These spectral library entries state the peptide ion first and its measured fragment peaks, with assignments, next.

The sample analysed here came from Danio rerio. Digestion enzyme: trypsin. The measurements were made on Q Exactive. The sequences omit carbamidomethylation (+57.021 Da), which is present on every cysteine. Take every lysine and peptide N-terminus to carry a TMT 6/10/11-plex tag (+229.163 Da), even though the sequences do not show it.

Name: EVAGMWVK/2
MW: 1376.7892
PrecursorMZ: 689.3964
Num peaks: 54
104.053 27 Imm-M
110.072 104
112.087 30
120.081 59
136.076 109
159.092 93 Imm-W
173.150 69
175.119 75
175.156 100
186.153 29
188.160 74
229.167 36
230.170 999 tag ion
248.181 124
273.212 38
301.208 80
301.244 27
315.260 25
329.240 21
331.178 23
331.218 219 a1
343.254 25
345.198 134
359.213 382 b1
361.197 22
376.276 483 y1
393.234 78
414.292 73
430.287 72 a2
458.282 168 b2
463.308 23
464.271 112
473.329 23
475.345 115 y2
489.363 26
529.320 128 b3
539.338 33
577.355 72
586.339 222 b4
646.460 27
659.851 25
661.424 107 y3
717.380 262 b5
740.425 26
849.492 39 y5
875.466 94 a6
903.462 106 b6
920.521 43 y6
1002.527 84 b7
1019.588 28 y7
1148.643 25
1220.682 110
1221.685 151
1223.677 81
Confidence in the match: very strong, 99%

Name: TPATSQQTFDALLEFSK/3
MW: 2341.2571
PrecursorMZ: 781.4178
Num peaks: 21
101.072 269 Imm-Q
110.072 687
117.436 135
120.081 747 Imm-F
230.170 999 tag ion
331.219 514 b1
376.276 488 y1
463.308 623 y2
476.261 171
499.309 483 b3
513.775 171
514.276 187
600.356 476 b4
610.378 828 y3
669.376 238 b5-H2O
687.388 576 b5
739.419 825 y4
814.453 593
815.449 754 b6
852.504 549 y5
943.501 445 b7
Confidence in the match: strong, 90%